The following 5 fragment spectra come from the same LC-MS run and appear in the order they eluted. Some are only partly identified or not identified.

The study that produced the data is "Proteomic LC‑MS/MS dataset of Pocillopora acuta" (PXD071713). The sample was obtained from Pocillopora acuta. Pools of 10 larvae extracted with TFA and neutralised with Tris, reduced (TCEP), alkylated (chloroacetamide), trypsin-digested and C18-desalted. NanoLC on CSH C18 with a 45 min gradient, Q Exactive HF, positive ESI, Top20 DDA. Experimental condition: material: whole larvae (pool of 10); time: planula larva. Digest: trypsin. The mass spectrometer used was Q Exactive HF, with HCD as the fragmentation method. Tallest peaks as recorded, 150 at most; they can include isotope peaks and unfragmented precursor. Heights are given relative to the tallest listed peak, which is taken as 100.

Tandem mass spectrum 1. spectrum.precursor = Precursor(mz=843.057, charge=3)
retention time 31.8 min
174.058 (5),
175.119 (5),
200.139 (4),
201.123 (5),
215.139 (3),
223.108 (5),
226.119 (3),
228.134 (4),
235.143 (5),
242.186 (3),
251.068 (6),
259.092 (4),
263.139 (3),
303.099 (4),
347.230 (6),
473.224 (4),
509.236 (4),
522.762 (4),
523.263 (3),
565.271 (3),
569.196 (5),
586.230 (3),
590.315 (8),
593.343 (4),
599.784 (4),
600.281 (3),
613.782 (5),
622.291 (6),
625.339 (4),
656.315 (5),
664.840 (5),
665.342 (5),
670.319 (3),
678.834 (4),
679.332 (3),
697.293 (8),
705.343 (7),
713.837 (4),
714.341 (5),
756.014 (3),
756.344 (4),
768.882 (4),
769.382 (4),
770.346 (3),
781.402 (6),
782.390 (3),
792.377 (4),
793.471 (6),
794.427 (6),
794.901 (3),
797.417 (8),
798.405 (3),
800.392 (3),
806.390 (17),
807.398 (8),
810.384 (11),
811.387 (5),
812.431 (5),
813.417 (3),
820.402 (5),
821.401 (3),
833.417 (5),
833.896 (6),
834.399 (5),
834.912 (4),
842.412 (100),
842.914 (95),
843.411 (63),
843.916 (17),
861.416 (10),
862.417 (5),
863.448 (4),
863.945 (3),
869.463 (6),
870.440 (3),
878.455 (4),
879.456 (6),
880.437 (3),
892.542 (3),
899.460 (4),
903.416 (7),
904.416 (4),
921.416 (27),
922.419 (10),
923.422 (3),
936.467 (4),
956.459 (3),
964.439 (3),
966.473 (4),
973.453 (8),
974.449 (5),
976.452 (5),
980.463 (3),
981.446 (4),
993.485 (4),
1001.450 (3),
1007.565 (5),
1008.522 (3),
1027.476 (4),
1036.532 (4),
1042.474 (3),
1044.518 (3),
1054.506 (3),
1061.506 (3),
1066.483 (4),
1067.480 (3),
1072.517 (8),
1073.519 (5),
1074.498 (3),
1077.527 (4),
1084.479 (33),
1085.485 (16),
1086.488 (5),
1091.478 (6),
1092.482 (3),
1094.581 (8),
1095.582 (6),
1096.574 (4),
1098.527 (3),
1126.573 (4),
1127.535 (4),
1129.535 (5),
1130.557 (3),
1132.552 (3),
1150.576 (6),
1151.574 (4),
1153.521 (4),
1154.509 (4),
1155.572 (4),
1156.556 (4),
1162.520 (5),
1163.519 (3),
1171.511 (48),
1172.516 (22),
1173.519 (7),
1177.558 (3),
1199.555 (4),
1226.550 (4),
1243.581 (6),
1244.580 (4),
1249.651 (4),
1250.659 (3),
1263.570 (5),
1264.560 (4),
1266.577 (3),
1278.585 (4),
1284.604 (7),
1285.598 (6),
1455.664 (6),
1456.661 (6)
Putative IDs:
1. [Acetyl]-MEEHKIYVGNLSYDTDNESLK | 99%
Explained intensity: 39%; Stretches of unproven order: E3-H4, N17-E18, S19-K21
Assignments: 174.058 b1, 200.139 int. NL-CO, 201.123 int. LS, 228.134 int. NL, 235.143 int. YV-CO, 242.186 y2-H2O, 259.092 int. EE, 263.139 int. YV, 303.099 b2, 347.230 y3, 565.271 b9++, 569.196 b4, 590.315 y5, 613.782 b10-NH3++, 622.291 b10++, 670.319 b11-NH3++, 678.834 b11++, 679.332 b11++ isotope, 697.293 b5, 705.343 y6, 713.837 b12-NH3++, 714.341 b12-NH3++ isotope, 782.390 a6, 792.377 b6-H2O, 806.390 y7, 807.398 y7 isotope, 810.384 b6, 811.387 b6 isotope, 903.416 y8-H2O, 904.416 y8-H2O isotope, 921.416 y8, 922.419 y8 isotope, 923.422 y8 2nd isotope, 973.453 b7, 974.449 b7 isotope, 1044.518 a8, 1054.506 b8-H2O, 1066.483 y9-H2O, 1067.480 y9-H2O isotope, 1072.517 b8, 1073.519 b8 isotope, 1084.479 y9, 1085.485 y9 isotope, 1086.488 y9 2nd isotope, 1129.535 b9, 1171.511 y10, 1172.516 y10 isotope, 1173.519 y10 2nd isotope, 1177.558 y20++, 1226.550 b10-NH3, 1243.581 b10, 1244.580 b10 isotope, 1266.577 y11-H2O, 1284.604 y11, 1285.598 y11 isotope, 1455.664 y13, 1456.661 y13 isotope

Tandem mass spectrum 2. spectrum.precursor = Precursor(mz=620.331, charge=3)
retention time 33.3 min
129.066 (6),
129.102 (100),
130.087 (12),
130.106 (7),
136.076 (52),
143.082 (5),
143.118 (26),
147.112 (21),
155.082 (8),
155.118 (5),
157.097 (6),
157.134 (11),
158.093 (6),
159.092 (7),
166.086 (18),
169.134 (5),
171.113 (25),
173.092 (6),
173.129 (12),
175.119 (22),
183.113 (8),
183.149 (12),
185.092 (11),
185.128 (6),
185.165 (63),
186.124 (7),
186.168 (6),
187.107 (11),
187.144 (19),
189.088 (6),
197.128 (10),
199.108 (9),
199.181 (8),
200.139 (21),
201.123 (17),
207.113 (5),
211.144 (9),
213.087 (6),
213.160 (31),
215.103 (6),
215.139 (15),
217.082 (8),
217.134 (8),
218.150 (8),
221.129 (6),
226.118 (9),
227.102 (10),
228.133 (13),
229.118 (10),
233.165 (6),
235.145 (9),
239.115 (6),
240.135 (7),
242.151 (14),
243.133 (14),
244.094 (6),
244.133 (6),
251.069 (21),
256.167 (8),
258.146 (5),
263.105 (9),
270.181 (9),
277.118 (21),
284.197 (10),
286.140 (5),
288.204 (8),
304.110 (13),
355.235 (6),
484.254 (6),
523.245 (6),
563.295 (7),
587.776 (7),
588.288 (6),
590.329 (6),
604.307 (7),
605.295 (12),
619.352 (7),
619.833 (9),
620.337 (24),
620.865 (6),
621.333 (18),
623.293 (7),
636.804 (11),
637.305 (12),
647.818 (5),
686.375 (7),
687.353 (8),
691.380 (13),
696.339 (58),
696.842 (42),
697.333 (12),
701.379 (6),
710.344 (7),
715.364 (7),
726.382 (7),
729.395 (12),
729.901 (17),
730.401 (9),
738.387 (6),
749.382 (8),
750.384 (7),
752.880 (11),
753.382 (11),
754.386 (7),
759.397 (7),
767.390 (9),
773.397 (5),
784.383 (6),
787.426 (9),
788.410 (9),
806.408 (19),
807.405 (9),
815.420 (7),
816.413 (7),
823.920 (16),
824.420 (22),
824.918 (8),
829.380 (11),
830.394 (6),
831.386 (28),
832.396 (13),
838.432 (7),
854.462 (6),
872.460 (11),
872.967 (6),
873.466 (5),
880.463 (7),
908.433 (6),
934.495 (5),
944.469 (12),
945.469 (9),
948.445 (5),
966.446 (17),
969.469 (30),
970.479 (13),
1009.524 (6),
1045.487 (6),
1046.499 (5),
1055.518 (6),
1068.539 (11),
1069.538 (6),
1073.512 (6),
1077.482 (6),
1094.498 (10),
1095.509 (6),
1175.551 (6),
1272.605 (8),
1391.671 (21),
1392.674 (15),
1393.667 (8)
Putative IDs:
1. IVAALPSIQHCLEHEAK | 90%
Assignments: 129.102 y1-H2O, 130.087 y1-NH3, 130.106 y1-H2O isotope, 147.112 y1, 185.165 a2, 186.168 a2 isotope, 200.139 y2-H2O, 201.123 y2-NH3, 213.160 b2, 218.150 y2, 242.151 int. VAA, 256.167 int. AAL, 284.197 b3, 355.235 b4, 484.254 y4, 563.295 int. PSIQH, 604.307 y10++, 620.337 parent+++, 647.818 y11++, 696.339 y12++, 696.842 y12++ isotope, 726.382 y6, 752.880 y13++, 753.382 y13++ isotope, 788.410 y14++, 815.420 y15-NH3++, 823.920 y15++, 824.420 y15++ isotope, 824.918 y15++ 2nd isotope, 829.380 y7, 948.445 y8-H2O, 966.446 y8, 1077.482 y9-NH3, 1094.498 y9, 1095.509 y9 isotope, 1391.671 y12, 1392.674 y12 isotope, 1393.667 y12 2nd isotope

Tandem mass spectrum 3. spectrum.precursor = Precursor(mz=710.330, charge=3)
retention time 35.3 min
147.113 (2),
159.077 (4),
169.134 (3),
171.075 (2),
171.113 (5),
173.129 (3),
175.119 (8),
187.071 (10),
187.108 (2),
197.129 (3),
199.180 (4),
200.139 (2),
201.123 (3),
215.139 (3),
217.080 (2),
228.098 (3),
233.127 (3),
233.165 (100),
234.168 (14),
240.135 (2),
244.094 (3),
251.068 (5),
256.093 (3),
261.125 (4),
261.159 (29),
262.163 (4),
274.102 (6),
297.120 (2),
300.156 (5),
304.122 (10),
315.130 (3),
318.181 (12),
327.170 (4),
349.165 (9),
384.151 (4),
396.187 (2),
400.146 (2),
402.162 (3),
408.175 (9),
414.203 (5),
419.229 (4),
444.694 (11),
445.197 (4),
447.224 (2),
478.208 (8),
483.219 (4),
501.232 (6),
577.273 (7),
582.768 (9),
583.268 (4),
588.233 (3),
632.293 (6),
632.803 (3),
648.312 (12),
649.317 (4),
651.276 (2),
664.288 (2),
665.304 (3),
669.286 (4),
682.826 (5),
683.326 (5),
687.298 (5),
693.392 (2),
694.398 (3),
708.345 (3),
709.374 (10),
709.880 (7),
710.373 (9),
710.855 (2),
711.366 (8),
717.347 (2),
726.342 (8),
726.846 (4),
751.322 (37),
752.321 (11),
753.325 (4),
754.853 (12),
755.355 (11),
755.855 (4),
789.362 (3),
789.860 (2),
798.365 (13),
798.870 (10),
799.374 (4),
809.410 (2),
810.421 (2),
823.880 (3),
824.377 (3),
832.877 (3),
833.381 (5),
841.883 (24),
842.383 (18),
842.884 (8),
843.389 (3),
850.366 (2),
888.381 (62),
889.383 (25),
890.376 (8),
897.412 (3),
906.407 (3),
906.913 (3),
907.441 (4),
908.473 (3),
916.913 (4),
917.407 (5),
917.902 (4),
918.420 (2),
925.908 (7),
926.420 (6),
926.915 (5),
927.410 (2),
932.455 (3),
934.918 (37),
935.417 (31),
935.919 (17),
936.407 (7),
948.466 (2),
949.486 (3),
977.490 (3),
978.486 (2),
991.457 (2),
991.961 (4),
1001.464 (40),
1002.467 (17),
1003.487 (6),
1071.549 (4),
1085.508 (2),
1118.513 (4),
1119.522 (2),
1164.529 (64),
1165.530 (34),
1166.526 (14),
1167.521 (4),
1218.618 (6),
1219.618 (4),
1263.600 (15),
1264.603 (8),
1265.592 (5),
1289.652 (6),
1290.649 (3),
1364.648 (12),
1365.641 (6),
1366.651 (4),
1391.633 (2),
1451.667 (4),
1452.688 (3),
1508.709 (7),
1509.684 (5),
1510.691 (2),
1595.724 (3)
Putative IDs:
1. FLGESSGSTVYLHCAVEACR | 90%
Assignments: 159.077 int. GE-CO, 171.113 int. LG, 173.129 int. TV-CO, 175.119 y1, 187.071 int. GE, 201.123 int. TV, 217.080 int. ES, 233.165 a2, 234.168 a2 isotope, 256.093 int. GES-H2O, 261.159 b2, 262.163 b2 isotope, 274.102 int. GES, 300.156 int. LGE, 318.181 b3, 349.165 y3, 419.229 a4, 444.694 y8++, 445.197 y8++ isotope, 447.224 b4, 478.208 y4, 501.232 y9++, 577.273 y5, 582.768 y10++, 583.268 y10++ isotope, 648.312 y6, 649.317 y6 isotope, 682.826 y12++, 683.326 y12++ isotope, 726.342 y13++, 726.846 y13++ isotope, 751.322 y7, 752.321 y7 isotope, 753.325 y7 2nd isotope, 754.853 y14++, 755.355 y14++ isotope, 755.855 y14++ 2nd isotope, 789.362 y15-H2O++, 789.860 y15-H2O++ isotope, 798.365 y15++, 798.870 y15++ isotope, 799.374 y15++ 2nd isotope, 832.877 y16-H2O++, 833.381 y16-H2O++ isotope, 841.883 y16++, 842.383 y16++ isotope, 842.884 y16++ 2nd isotope, 843.389 y16++ 3rd isotope, 888.381 y8, 889.383 y8 isotope, 906.407 y17++, 906.913 y17++ isotope, 925.908 y18-H2O++, 934.918 y18++, 935.417 y18++ isotope, 935.919 y18++ 2nd isotope, 991.457 y19++, 991.961 y19++ isotope, 1001.464 y9, 1002.467 y9 isotope, 1164.529 y10, 1165.530 y10 isotope, 1166.526 y10 2nd isotope, 1167.521 y10 3rd isotope, 1263.600 y11, 1264.603 y11 isotope, 1364.648 y12, 1365.641 y12 isotope, 1366.651 y12 2nd isotope, 1451.667 y13, 1508.709 y14, 1595.724 y15

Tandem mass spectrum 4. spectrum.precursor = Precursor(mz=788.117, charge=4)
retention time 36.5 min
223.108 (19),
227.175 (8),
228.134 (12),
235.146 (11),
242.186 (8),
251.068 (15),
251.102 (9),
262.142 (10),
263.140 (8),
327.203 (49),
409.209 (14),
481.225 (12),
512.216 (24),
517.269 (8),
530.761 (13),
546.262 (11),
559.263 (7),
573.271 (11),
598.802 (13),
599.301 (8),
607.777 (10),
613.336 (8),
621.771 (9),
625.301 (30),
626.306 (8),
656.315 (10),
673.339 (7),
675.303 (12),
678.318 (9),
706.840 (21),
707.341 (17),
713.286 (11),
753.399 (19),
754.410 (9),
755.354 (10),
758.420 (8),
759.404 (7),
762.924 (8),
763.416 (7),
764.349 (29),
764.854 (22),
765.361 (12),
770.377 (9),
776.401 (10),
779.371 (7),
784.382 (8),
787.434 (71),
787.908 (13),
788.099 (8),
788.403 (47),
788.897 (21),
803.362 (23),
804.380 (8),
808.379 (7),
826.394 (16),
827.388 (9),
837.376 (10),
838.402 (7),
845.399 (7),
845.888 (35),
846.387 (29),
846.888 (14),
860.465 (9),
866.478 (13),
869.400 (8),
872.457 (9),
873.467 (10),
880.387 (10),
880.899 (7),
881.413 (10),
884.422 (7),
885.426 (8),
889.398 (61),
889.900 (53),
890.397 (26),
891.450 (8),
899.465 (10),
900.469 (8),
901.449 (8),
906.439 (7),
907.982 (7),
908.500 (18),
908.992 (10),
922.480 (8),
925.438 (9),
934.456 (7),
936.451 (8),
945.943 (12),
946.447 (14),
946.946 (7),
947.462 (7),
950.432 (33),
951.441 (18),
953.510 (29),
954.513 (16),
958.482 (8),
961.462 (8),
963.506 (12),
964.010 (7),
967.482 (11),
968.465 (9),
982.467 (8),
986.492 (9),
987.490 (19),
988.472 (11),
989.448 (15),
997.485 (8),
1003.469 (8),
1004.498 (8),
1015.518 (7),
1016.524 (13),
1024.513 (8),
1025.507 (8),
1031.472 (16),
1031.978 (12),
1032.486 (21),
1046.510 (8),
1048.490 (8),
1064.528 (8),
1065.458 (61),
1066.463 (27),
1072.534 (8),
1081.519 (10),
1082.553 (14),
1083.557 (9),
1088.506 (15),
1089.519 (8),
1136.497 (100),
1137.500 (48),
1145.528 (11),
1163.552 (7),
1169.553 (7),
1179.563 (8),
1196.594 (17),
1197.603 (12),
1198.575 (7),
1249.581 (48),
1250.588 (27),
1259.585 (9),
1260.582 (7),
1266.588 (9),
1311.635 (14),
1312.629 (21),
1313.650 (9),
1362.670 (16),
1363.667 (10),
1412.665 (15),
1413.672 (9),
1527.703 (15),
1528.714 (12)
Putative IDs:
1. [+42.0106]-M[+15.9949]EEHKIYVGNLSYDTDNESLKICFDK | 65%
2. M[+15.9949]EEHK[+42.0106]IYVGNLSYDTDNESLKICFDK | 25%
The site of the modification is ambiguous.
Assignments (top candidate): 223.108 int. SY-CO, 228.134 int. NL, 235.146 int. YV-CO, 242.186 int. KI, 251.102 int. SY, 262.142 y2, 263.140 int. YV, 409.209 y3, 512.216 y4, 573.271 b9++, 598.802 y10++, 599.301 y10++ isotope, 621.771 b10-NH3++, 625.301 y5, 626.306 y5 isotope, 656.315 y11++, 678.318 b11-NH3++, 706.840 y12++, 707.341 y12++ isotope, 713.286 b5, 753.399 y6, 755.354 y13-H2O++, 764.349 y13++, 764.854 y13++ isotope, 765.361 y13++ 2nd isotope, 803.362 b13-NH3++, 808.379 b6-H2O, 837.376 y14-NH3++, 845.888 y14++, 846.387 y14++ isotope, 846.888 y14++ 2nd isotope, 866.478 y7, 869.400 b14++, 880.387 y15-H2O++, 889.398 y15++, 889.900 y15++ isotope, 890.397 y15++ 2nd isotope, 901.449 y23+++, 925.438 b7-CH4SO, 945.943 y16++, 946.447 y16++ isotope, 946.946 y16++ 2nd isotope, 953.510 y8, 954.513 y8 isotope, 987.490 y25+++, 989.448 b7, 1024.513 b8-CH4SO, 1025.507 b8-CH4SO isotope, 1031.472 y18++, 1031.978 y18++ isotope, 1032.486 y18++ 2nd isotope, 1064.528 y9-H2O, 1082.553 y9, 1083.557 y9 isotope, 1088.506 b8, 1145.528 b9, 1179.563 y10-NH3, 1196.594 y10, 1197.603 y10 isotope, 1259.585 b10, 1260.582 b10 isotope, 1311.635 y11, 1312.629 y11 isotope, 1412.665 y12, 1413.672 y12 isotope, 1527.703 y13, 1528.714 y13 isotope

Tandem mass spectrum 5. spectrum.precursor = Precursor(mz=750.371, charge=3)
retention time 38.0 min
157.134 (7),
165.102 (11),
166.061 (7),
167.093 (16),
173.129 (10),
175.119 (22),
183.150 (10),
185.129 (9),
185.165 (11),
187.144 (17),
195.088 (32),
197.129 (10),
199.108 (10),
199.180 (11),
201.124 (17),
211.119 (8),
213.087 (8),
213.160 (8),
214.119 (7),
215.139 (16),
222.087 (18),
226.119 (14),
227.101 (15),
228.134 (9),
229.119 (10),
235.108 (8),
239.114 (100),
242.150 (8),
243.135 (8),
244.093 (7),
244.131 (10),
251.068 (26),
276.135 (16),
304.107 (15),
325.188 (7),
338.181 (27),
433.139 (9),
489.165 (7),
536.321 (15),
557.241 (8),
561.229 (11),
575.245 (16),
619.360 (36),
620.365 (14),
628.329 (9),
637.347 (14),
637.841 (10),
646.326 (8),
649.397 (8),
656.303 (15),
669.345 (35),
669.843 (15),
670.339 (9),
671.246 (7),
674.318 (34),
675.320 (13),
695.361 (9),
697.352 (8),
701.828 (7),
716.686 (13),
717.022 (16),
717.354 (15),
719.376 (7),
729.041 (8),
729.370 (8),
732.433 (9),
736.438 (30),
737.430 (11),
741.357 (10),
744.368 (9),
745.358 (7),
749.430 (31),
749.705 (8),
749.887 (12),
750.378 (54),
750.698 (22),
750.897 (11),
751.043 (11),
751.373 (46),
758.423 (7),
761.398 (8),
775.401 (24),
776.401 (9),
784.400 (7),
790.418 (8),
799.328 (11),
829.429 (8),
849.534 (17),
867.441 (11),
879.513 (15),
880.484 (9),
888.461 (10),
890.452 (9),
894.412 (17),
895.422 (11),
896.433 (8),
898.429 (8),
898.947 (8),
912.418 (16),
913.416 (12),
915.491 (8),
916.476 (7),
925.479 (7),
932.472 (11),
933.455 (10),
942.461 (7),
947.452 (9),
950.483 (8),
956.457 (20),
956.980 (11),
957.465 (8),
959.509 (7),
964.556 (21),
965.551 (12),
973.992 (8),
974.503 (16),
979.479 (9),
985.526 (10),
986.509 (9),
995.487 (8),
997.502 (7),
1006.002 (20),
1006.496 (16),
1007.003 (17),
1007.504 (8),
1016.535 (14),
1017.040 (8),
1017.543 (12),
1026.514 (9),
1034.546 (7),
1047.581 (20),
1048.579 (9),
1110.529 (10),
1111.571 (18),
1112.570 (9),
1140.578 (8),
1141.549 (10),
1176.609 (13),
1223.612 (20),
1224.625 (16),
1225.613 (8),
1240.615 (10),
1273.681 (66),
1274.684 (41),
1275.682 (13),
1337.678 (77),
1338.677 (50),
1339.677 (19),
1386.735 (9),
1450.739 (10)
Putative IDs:
1. THVDCDKLPEM[+15.9949]DLSLFITR | 90%
From protein: Peroxidase (PMEA_00003783, A0AAU9WDK4); Position in protein: 752-770
Assignments: 175.119 y1, 211.119 a2, 239.114 b2, 338.181 b3, 433.139 int. VDCD, 489.165 int. PEM[+15.9949]D, 536.321 y4, 649.397 y5, 669.345 y11++, 669.843 y11++ isotope, 670.339 y11++ 2nd isotope, 671.246 b6, 716.686 y18+++, 717.022 y18+++ isotope, 717.354 y18+++ 2nd isotope, 729.041 parent-CH4SO+++, 729.370 parent-CH4SO+++ isotope, 736.438 y6, 744.368 parent-H2O+++, 799.328 b7, 849.534 y7, 890.452 y15-NH3++, 894.412 b8-H2O, 895.422 b8-H2O isotope, 898.947 y15++, 912.418 b8, 913.416 b8 isotope, 947.452 y16-H2O++, 956.457 y16++, 964.556 y8, 965.551 y8 isotope, 973.992 y17-CH4SO++, 997.502 y17-NH3++, 1006.002 y17++, 1006.496 y17++ isotope, 1007.003 y17++ 2nd isotope, 1007.504 y17++ 3rd isotope, 1047.581 y9-CH4SO, 1048.579 y9-CH4SO isotope, 1111.571 y9, 1112.570 y9 isotope, 1223.612 y10-NH3, 1224.625 y10-NH3 isotope, 1240.615 y10, 1273.681 y11-CH4SO, 1274.684 y11-CH4SO isotope, 1275.682 y11-CH4SO 2nd isotope, 1337.678 y11, 1338.677 y11 isotope, 1339.677 y11 2nd isotope, 1450.739 y12